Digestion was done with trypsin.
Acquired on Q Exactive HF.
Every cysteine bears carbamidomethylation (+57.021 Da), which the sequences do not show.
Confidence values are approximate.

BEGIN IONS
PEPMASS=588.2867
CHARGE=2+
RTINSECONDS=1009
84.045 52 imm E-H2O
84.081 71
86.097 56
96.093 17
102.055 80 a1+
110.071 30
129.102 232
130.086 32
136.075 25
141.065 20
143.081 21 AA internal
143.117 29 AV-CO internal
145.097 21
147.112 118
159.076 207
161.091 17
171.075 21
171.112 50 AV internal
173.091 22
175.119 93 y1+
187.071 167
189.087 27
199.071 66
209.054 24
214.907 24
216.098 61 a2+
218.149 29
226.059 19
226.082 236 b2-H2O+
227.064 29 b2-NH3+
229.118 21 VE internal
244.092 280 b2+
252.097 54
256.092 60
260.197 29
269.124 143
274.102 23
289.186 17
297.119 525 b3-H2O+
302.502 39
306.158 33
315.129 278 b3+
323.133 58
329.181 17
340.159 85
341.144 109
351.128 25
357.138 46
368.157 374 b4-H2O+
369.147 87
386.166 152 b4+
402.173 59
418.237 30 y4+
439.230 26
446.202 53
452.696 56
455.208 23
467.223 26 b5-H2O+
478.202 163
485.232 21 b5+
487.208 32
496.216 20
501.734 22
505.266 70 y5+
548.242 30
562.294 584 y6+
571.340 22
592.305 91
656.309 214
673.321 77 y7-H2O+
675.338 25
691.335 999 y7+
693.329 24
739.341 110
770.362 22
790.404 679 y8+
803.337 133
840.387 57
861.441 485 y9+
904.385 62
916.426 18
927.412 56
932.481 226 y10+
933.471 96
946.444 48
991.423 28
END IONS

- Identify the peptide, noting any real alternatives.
  ENAAVEGSSGVR
Probability: 99%
Probably mixed in: DASTM[Oxidation]GYM[Oxidation]AAK (2+), giving y1+ 147.112, b2+ 187.071, y2+ 218.149, b3+ 274.102, y3+ 289.186, y6+ 656.309, y7+ 803.337, y8+ 904.385, y9+ 991.423